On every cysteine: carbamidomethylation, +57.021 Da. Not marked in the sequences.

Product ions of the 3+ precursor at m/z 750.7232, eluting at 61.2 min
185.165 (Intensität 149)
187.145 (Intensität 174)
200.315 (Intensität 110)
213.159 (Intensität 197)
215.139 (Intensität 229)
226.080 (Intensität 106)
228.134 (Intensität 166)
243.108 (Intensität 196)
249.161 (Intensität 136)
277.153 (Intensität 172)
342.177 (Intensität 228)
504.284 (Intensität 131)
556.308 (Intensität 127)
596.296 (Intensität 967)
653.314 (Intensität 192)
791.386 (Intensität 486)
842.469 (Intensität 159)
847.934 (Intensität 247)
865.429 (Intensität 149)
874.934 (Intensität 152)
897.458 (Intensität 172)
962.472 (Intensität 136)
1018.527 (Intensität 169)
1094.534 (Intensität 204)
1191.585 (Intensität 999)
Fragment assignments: 185.165 = int VI-CO, 187.145 = a2, 213.159 = int VI, 215.139 = b2, 228.134 = int QV, 243.108 = int NQ, 249.161 = int IY-CO, 277.153 = int IY, 342.177 = int NQV, 504.284 = int QVIY, 556.308 = b5, 596.296 = y9 2+, 653.314 = y10 2+, 791.386 = y12 2+, 847.934 = y13 2+, 897.458 = y14 2+, 1018.527 = y16 2+, 1094.534 = y8, 1191.585 = y9
Peptide candidates:
1. ITNQVIYLNPPIEECRYK (90%)
Modified residues: only the fixed ones
Chemical formula: C101H160N26O30S
Error: -1.6 ppm
Explained intensity: 87%
Cleavages seen: 7 of 17
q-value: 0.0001
Order not shown by the fragments: I1-T2, N3-Q4, Y7-L8, P11-K18

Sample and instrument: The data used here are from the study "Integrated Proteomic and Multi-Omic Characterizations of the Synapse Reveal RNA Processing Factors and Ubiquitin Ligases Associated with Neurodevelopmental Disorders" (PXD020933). Species listed for the study: Homo sapiens and Mus musculus. The study maps the composition of the excitatory synapse by proteomics of postsynaptic density (PSD) preparations from human iPSC-derived induced neurons and third-trimester fetal human cortex. It also maps the interactors of the neurodevelopmental disorder proteins CUL3 and DDX3X by immunoprecipitation from adult mouse cortex, with IgG as control. Conditions of this sample: material: fetal cortex; time: third trimester; extract: postsynaptic density fraction. Proteins were digested with trypsin. Setup: Q Exactive, HCD.